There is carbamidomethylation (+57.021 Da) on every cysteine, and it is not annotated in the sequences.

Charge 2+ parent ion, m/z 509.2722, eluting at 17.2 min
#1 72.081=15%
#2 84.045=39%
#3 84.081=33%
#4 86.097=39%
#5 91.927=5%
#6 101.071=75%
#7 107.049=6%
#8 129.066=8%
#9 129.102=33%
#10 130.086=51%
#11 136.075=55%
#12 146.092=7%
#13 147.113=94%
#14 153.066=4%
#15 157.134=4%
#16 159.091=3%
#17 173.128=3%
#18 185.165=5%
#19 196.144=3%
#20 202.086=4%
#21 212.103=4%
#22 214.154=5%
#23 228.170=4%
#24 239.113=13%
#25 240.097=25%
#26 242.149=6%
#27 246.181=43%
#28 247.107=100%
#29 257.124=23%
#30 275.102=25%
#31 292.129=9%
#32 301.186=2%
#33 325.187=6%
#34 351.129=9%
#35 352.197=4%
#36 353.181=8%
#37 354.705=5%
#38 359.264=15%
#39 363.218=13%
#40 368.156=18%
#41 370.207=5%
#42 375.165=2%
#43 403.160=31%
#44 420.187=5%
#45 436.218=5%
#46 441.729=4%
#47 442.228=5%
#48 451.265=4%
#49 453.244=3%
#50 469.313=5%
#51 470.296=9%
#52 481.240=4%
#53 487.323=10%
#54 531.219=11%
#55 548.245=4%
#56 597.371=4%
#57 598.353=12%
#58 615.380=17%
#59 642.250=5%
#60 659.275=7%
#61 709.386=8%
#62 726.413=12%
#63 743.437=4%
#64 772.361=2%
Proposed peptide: (pyro)-QYQQQIVK (prob. 99%)
Modified residues: cyclisation to pyroglutamate on the N-terminus | Elemental formula: C46H72N12O14 | Monoisotopic mass: 1016.5291 Da | Share of listed intensity explained: 80% | Cleavages seen: 6 of 7 | Protein match: Serine hydroxymethyltransferase (glyA, A3DEB1) | Protein positions: 283-290 | Measured neutral mass: 1016.530 Da
Fragment annotation: y1 at 147.11; y2 at 246.18; y3 at 359.26; y4 at 487.32; y5 at 615.38; y6 at 743.44; b2 at 275.10; b3 at 403.16; b4 at 531.22; b5 at 659.28; b6 at 772.36; y1-H2O at 129.10; y1-NH3 at 130.09; y2-H2O at 228.17; y4-H2O at 469.31; y4-NH3 at 470.30; y5-NH3 at 598.35; y6-NH3 at 726.41; b5-NH3 at 642.25; a1 at 84.05; a2 at 247.11; a3 at 375.17; internal QI-CO at 214.15; internal QI at 242.15; internal QQ at 257.12; internal YQ at 292.13; internal QQI at 370.21; internal YQQ at 420.19; internal YQQQ at 548.25; imm(V) at 72.08; imm(K-NH3) at 84.08; imm(L/I) at 86.10; imm(Q) at 101.07; imm(Y) at 136.08

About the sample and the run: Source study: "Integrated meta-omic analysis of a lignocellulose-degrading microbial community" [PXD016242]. Sample details: organism: SEM1b microbial consortium (Ruminiclostridium thermocellum, Coprothermobacter proteolyticus, Methanothermobacter thermautotrophicus and others); material: cells from culture; medium: spruce cellulose medium; time: 13 h. Proteins were cut into peptides with trypsin. Mass spectrometer Q Exactive, fragmentation HCD.